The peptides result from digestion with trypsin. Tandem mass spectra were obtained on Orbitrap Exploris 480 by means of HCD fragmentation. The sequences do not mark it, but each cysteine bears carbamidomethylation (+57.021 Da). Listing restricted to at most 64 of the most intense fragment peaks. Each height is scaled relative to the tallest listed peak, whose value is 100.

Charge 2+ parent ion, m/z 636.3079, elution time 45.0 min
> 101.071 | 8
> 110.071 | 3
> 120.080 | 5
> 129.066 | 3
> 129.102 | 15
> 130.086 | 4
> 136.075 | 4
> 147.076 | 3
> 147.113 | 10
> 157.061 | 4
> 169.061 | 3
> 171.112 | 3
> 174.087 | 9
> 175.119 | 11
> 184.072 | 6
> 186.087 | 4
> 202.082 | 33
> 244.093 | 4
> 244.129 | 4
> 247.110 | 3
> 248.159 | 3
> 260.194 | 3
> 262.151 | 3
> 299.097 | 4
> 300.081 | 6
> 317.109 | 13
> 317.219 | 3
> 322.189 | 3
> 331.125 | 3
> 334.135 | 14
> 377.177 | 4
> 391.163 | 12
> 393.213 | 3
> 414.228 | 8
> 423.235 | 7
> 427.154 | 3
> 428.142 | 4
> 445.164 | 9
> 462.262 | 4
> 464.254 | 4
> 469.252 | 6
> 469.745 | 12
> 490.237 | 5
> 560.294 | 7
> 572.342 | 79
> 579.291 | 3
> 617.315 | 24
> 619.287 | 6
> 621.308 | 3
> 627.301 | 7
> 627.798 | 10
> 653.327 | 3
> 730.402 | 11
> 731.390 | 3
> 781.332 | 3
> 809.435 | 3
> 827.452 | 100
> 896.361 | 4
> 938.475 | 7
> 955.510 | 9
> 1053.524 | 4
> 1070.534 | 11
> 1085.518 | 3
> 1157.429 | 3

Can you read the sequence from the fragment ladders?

The precursor ion at m/z 636.3079 carries charge 2+, so its neutral mass is 1270.601 Da.

y series, read from the C-terminus, starting from water plus a proton (19.018):
y1 175.119: +156.101 = R
y2 322.189: +147.070 = F
y3 423.235: +101.046 = T
y4 560.294: +137.059 = H
y5 617.315: +57.021 = G
y6 730.402: +113.087 = L/I
y7 827.452: +97.050 = P
y8 955.510: +128.058 = Q
y9 1070.534: +115.024 = D
Final y -> MH+: 201.07 = a gap that could be N + S

b ions read from the N-terminal end; the starting point is a proton (1.007):
b2 202.082: +201.075 = a gap that could be N + S
b3 317.109: +115.027 = D
b4 445.164: +128.055 = Q

Combined: {201.075}DQPLGHTFR. These steps give only the mass of each gap. L is written for L/I.

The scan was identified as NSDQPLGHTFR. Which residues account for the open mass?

- NS: calculated 201.075, observed 201.075
Peptide mass: 1270.605 Da (calculated).

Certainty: 0.99
Assigned peaks:
- immonium Q, 101.071
- immonium H, 110.071
- immonium F, 120.080
- int. LG, 171.112
- a2, 174.087
- y1, 175.119
- b2-H2O, 184.072
- b2, 202.082
- int. DQ, 244.093
- b3-H2O, 299.097
- b3-NH3, 300.081
- b3, 317.109
- y2, 322.189
- int. SDQ, 331.125
- y7^2+, 414.228
- y3, 423.235
- b4-H2O, 427.154
- b4-NH3, 428.142
- b4, 445.164
- y8-H2O^2+, 469.252
- y8-NH3^2+, 469.745
- y4, 560.294
- y10^2+, 579.291
- y5, 617.315
- precursor-H2O^2+, 627.301
- precursor-NH3^2+, 627.798
- y6, 730.402
- y7-H2O, 809.435
- y7, 827.452
- y8-NH3, 938.475
- y8, 955.510
- y9, 1070.534